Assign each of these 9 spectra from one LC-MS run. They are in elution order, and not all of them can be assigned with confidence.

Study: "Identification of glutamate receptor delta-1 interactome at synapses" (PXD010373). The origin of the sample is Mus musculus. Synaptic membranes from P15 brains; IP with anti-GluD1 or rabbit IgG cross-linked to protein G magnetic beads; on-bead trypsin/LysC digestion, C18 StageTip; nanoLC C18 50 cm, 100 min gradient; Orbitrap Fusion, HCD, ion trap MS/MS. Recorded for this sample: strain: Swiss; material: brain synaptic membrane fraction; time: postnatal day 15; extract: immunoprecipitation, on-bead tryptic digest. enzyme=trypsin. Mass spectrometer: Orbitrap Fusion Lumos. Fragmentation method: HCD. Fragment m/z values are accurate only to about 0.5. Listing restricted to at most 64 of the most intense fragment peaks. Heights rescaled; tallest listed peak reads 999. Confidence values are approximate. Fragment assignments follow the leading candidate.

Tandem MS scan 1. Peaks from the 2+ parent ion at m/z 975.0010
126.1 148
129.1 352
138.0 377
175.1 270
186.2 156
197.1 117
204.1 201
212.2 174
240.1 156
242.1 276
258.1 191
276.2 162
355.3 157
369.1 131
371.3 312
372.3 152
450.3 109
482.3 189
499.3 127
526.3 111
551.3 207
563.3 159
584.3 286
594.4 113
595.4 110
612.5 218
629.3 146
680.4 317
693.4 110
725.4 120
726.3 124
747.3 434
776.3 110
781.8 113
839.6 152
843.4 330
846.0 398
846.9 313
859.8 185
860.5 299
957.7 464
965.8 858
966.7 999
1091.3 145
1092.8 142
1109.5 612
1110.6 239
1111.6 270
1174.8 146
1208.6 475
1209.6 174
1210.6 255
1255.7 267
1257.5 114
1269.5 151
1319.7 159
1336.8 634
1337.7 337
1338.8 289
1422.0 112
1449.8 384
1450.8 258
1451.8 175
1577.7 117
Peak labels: y1 at 175.1, y2 at 276.2, y4 at 551.3, y5 at 680.4, y6 at 843.4, y8 at 1109.5, y9 at 1208.6, y10 at 1336.8, y11 at 1449.8, y11++ at 725.4, y12 at 1577.7, y13++ at 846.0, b2 at 258.1, b3 at 371.3, b4 at 499.3, b5 at 612.5, b7 at 839.6, y10-NH3 at 1319.7, b2-H2O at 240.1, b4-NH3 at 482.3, b5-H2O at 594.4, a5 at 584.3, precursor-H2O++ at 965.8, y8 M+1 at 1110.6, y9 M+1 at 1209.6, y10 M+1 at 1337.7, y11 M+1 at 1450.8
Putative peptide: KELQIQVEHYEFQTR at M+1 [99%]
Intensity explained: 49%
Protein: C-Jun-amino-terminal kinase-interacting protein 3 (Mapk8ip3, Q9ESN9)
Protein's organism: Mus musculus

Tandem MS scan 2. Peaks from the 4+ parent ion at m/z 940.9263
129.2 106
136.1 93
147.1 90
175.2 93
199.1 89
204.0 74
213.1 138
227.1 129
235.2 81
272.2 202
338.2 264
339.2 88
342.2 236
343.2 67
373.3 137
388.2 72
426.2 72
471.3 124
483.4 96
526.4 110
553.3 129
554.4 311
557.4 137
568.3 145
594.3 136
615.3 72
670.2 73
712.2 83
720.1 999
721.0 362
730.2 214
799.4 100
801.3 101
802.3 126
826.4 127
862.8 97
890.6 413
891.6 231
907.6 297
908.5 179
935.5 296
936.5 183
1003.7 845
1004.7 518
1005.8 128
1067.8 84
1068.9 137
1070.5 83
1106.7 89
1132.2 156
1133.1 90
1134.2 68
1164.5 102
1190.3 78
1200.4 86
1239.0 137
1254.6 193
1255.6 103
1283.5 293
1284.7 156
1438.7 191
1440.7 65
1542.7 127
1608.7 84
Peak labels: y1 at 147.1, y3 at 373.3, y5 at 557.4, y14 at 1438.7, y14++ at 720.1, y17++ at 890.6, y19++ at 1003.7, y20++ at 1067.8, y22++ at 1190.3, y23++ at 1239.0, b5 at 483.4, b6 at 554.4, b13 at 1283.5, y1-H2O at 129.2, a4 at 342.2, a6 at 526.4, y8-NH3 or y23+++ at 826.4, b13 M+1 at 1284.7
Putative peptide: KLAGLAPGDDDDDPDEEPEPEDPRAPSSQSAPSPEK at M+2 [90%]
Intensity explained: 41%
Protein: Dehydrogenase/reductase SDR family member 13 (Dhrs13, Q5SS80)
Protein's organism: Mus musculus

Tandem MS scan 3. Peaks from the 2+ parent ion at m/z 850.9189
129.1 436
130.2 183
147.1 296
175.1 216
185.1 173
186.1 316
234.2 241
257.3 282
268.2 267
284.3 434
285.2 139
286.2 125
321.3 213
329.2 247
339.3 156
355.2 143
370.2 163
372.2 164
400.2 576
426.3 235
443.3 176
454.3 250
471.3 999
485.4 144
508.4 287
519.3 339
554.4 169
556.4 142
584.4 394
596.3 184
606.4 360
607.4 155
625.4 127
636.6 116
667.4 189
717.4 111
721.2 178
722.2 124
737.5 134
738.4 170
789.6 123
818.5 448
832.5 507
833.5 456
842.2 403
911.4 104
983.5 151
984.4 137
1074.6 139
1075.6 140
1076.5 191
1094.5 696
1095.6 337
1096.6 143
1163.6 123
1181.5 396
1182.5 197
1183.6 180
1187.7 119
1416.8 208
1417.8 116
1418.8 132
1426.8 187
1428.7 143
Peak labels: y1 at 147.1, y2 at 234.2, y3 at 321.3, y5 at 519.3, y6 at 606.4, y9 at 983.5, y11 at 1187.7, b4 at 426.3, b7 at 717.4, b8 at 832.5, b10 at 1094.5, b11 at 1181.5, b10-H2O at 1076.5, b11-H2O at 1163.6, a1 at 129.1, a5 at 485.4, y6 M+1 at 607.4, b10 M+1 at 1095.6, b11 M+1 at 1182.5
Putative peptide: RAVVSGFDFDSPTSSK at M+1 [99%]
Intensity explained: 34%
Protein: Rho guanine nucleotide exchange factor 26 (Arhgef26, D3YYY8)
Protein's organism: Mus musculus

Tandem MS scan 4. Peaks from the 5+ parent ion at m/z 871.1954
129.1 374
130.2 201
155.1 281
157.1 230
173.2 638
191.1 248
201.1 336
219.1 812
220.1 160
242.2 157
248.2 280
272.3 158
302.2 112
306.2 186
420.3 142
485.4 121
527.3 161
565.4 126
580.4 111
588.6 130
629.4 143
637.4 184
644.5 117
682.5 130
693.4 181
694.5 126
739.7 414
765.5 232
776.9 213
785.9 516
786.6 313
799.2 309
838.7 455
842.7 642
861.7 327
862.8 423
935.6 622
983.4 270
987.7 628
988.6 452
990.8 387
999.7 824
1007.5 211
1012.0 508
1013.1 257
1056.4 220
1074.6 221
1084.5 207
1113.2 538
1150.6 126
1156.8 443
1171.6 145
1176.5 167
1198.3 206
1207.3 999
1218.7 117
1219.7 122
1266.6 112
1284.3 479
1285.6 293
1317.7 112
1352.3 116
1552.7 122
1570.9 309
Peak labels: y2 at 248.2, y4 at 420.3, y6 at 693.4, y13 at 1552.7, y20++ at 1176.5, y21++ at 1219.7, y23++ at 1352.3, y25+++ at 983.4, y31+++ at 1171.6, b2 at 219.1, b3 at 306.2, b9 at 838.7, b10 at 935.6, b2-H2O at 201.1, a2 at 191.1
Putative peptide: M[Oxidation]ASPPPSGPPSAAHTPFHQSPVEEKSEPQDFQEDSWGDTK at M+3 [90%]
Intensity explained: 22%
Protein: Microtubule-associated protein 1A (Map1a, Q9QYR6)
Protein's organism: Mus musculus

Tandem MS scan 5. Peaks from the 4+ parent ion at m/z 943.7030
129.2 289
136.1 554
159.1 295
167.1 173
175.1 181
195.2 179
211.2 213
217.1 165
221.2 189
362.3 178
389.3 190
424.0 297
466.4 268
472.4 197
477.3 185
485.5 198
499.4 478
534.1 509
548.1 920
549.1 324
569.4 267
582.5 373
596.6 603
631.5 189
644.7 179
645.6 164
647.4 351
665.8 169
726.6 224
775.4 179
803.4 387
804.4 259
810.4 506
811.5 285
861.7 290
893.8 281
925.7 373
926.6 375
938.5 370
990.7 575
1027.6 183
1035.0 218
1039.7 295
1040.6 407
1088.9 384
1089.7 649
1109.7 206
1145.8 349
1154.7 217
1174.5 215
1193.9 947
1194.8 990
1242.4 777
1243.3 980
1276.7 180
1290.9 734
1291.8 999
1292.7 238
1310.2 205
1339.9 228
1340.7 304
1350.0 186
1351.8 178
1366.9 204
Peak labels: y3 at 362.3, y4 at 477.3, y6 at 647.4, y7 at 810.4, y9 at 1040.6, y12 at 1350.0, y22++ at 1193.9, y23++ at 1242.4, y24++ at 1290.9, y26+++ at 925.7, b2 at 221.2, b7 at 803.4, b9++ at 499.4, b10++ at 548.1, b11++ at 596.6, y1-H2O at 129.2, y2-NH3 at 217.1, b11-NH3 at 1174.5, a7 at 775.4, imm Y at 136.1, b7 M+1 at 804.4, y7 M+1 at 811.5
Putative peptide: YGPQYGHPPPPPPPPDYGPHADSPVLMVYGLDQSK at M+1 [45%]; alternatively YGPQ[Deamidated]YGHPPPPPPPPDYGPHADSPVLMVYGLDQSK [5%]; alternatively another sequence or form [50%]
A deamidated peptide is hard to tell from a heavier isotope of the unmodified one.

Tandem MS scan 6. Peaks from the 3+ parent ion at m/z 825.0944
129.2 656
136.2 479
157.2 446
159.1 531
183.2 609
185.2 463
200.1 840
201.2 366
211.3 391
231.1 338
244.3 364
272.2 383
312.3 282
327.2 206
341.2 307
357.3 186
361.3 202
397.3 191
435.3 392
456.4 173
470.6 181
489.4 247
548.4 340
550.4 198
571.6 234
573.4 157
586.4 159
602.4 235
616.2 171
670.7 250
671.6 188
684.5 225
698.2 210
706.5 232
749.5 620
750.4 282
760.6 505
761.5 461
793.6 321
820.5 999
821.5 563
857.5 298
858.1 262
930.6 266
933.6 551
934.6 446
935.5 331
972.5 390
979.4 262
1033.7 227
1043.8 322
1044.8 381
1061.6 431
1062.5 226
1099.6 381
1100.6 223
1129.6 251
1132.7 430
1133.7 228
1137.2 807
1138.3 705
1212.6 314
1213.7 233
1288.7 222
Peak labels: y3 at 361.3, y4 at 489.4, y5 at 602.4, y6 at 749.5, y7 at 820.5, y8 at 933.6, y9 at 1061.6, y10 at 1132.7, y19++ at 1137.2, b2 at 200.1, b9 at 1099.6, b9++ at 550.4, b10 at 1212.6, b12++ at 706.5, y1-H2O at 157.2, a5 at 586.4, imm W at 159.1, y6 M+1 at 750.4, y7 M+1 at 821.5, y9 M+1 at 1062.5, b9 M+1 at 1100.6, y10 M+1 at 1133.7, b10 M+1 at 1213.7
Putative peptide: AQWEVERAELQAQIAFLQGER at M+1 [99%]
Intensity explained: 41%
Protein: Striatin (Strn, O55106)
Protein's organism: Mus musculus

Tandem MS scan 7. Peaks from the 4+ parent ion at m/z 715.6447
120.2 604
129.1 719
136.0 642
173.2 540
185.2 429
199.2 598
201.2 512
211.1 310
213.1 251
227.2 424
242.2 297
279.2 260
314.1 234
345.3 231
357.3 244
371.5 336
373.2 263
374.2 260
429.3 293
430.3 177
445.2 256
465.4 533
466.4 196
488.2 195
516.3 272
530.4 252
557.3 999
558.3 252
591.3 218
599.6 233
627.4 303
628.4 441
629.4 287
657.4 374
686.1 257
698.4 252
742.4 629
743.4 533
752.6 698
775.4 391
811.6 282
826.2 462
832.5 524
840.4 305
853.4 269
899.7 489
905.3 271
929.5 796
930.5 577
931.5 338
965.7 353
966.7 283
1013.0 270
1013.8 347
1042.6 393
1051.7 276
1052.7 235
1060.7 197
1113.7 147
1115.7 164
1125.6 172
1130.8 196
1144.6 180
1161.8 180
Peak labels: y5 at 557.3, y5++ at 279.2, y6 at 628.4, y7 at 775.4, y8 at 832.5, y9 at 929.5, y9++ at 465.4, y10 at 1060.7, y18++ at 1051.7, b2 at 242.2, b6 at 657.4, b8 at 853.4, b11++ at 627.4, b13++ at 752.6, b14++ at 826.2, b15++ at 899.7, b17++ at 1013.8, b19++ at 1115.7, imm F at 120.2, y5 M+1 at 558.3, y9 M+1 at 930.5
Putative peptide: KLAVNMVPFPRLHFFMPGFAPLTAR at M+2 [99%]
Intensity explained: 40%

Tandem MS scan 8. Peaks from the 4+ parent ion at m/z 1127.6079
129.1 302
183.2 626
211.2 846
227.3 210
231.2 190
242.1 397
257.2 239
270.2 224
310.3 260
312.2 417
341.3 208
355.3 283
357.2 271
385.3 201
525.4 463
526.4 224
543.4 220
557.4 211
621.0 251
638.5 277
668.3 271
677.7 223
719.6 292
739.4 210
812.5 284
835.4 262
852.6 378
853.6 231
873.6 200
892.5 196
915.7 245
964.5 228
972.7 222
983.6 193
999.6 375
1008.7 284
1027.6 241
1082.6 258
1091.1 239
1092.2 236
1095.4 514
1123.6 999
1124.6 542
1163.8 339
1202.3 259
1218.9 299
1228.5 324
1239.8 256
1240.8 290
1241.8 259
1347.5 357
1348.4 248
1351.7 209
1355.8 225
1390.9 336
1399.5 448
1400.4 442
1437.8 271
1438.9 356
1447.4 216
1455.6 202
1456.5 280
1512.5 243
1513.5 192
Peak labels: y3 at 357.2, y5 at 525.4, y6 at 638.5, y8 at 852.6, y19++ at 1163.8, y22++ at 1355.8, y23++ at 1399.5, y24++ at 1455.6, y25++ at 1512.5, y25+++ at 1008.7, b2 at 227.3, b3 at 355.3, b6 at 739.4, b8 at 999.6, b10 at 1240.8, b11++ at 677.7, y1-H2O at 129.1, y11-H2O at 1239.8, y8 M+1 at 853.6, b10 M+1 at 1241.8
Putative peptide: LLQQQQLFLQLQILSQQQQQQQQQHYNYQTILPAPIK at M+3 [25%]; alternatively LLQQQQLFLQLQILSQQQQQQQQQHYN[Deamidated]YQTILPAPIK at M+2 [10%]; alternatively LLQQQQLFLQLQILSQQQ[Deamidated]QQQQQQHYNYQTILPAPIK at M+2 [5%]; alternatively another sequence or form [60%]
A deamidated peptide is hard to tell from a heavier isotope of the unmodified one.

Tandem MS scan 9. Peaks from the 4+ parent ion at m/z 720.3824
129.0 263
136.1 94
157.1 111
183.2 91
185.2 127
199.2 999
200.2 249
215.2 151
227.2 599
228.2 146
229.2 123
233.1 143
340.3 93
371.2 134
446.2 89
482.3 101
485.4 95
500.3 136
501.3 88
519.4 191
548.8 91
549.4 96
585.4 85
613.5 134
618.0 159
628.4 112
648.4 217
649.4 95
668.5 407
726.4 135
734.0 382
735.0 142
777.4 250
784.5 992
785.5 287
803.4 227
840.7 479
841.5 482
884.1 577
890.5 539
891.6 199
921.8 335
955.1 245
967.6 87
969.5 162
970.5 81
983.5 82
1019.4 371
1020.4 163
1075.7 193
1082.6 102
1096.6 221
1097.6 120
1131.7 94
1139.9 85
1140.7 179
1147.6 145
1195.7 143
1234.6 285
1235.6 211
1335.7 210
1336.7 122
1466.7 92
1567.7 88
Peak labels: y4 at 519.4, y5 at 648.4, y6 at 777.4, y7 at 890.5, y9 at 1147.6, y10 at 1234.6, y10++ at 618.0, y11 at 1335.7, y11++ at 668.5, y12 at 1466.7, y12++ at 734.0, y13 at 1567.7, y13++ at 784.5, y14++ at 840.7, y16++ at 955.1, y18++ at 1075.7, y20+++ at 803.4, y22+++ at 884.1, y23+++ at 921.8, b2 at 227.2, b3 at 340.3, b6 at 726.4, b8 at 967.6, b9 at 1096.6, b9++ at 548.8, b10 at 1195.7, y1-H2O at 129.0, a2 at 199.2, y8 or y17++ at 1019.4, y5 M+1 at 649.4, y7 M+1 at 891.6, b9 M+1 at 1097.6, y10 M+1 at 1235.6, y11 M+1 at 1336.7
Putative peptide: ILLEKELQEVITMTSQELEESREK at M+3 [99%]
Intensity explained: 70%
Protein: Golgin subfamily A member 3 (Golga3, P55937)
Protein's organism: Mus musculus